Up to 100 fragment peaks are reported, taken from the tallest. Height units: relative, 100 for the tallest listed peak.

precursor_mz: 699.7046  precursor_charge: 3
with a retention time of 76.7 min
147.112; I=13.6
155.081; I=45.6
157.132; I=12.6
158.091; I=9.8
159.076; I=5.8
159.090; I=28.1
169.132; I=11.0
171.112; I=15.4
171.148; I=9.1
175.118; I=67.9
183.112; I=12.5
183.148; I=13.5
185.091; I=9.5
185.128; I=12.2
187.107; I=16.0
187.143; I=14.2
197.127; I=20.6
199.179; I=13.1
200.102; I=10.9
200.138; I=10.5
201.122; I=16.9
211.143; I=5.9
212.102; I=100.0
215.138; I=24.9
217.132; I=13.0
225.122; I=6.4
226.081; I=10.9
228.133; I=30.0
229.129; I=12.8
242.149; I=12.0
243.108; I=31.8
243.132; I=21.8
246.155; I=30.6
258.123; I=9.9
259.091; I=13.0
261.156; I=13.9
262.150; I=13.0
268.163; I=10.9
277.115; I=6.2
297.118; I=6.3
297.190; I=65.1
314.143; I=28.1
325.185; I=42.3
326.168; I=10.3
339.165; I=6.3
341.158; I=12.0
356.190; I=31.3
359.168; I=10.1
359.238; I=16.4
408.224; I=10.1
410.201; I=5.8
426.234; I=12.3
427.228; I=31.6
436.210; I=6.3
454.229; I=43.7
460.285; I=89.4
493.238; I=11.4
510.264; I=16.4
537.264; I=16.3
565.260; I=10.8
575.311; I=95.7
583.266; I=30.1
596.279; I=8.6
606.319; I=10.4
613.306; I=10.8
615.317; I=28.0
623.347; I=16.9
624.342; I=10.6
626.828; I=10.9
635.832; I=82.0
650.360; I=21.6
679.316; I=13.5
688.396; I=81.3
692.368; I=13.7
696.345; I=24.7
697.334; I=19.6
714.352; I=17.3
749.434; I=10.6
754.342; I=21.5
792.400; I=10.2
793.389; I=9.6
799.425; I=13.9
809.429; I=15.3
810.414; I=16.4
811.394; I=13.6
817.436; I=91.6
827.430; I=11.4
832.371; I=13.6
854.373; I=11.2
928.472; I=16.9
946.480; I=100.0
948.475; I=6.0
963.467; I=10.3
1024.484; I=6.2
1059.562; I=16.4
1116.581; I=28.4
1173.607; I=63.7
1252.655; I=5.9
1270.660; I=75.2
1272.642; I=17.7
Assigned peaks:
175.118 y1
246.155 y2
359.238 y3
460.285 y4
575.311 y5
688.396 y6
817.436 y7
946.480 y8
1059.562 y9
1116.581 y10
1173.607 y11
1270.660 y12
635.832 y12(2+)
692.368 y13(2+)
228.133 b2
356.190 b3
427.228 b4
613.306 b5
714.352 b6
827.430 b7
158.091 y1-17
229.129 y2-17
799.425 y7-18
928.472 y8-18
1252.655 y12-18
626.828 y12-18(2+)
339.165 b3-17
410.201 b4-17
596.279 b5-17
696.345 b6-18
809.429 b7-18
810.414 b7-17
200.138 a2
155.081 int PG
157.132 int IA-28
171.112 int GL
183.148 int IP-28
185.128 int IA
187.143 int TI-28
197.127 int TI-18
200.102 int QA
211.143 int IP
212.102 int PGG
215.138 int TI
225.122 int LE-18
243.108 int NQ
243.132 int LE
258.123 int AW
259.091 int EE
268.163 int IPG
314.143 int NQA
325.185 int IPGG
341.158 int AWT-18
359.168 int AWT
454.229 int PGGLE
583.266 int PGGLEE
159.090 imm W
Best candidate: LNQAWTIPGGLEELDTIAR, probability 0.99
Modifications: none; Formula: C93H149N25O30; Error: +0.8 ppm; Backbone bonds with an ion: 17 of 18; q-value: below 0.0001; From protein: Uncharacterized protein (PTTT1_LOCUS10965, A0A8J9S1B2); Position in protein: 60-78; Protein's organism: Phaeodactylum tricornutum; Observed mass: 2096.092 Da; Order not fixed by the main ion series: L1-N2

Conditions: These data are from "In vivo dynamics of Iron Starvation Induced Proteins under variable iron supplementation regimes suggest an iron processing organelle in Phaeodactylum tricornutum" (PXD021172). The specimen is from Phaeodactylum tricornutum. Enzyme used for proteolysis: trypsin. Run on Q Exactive Plus.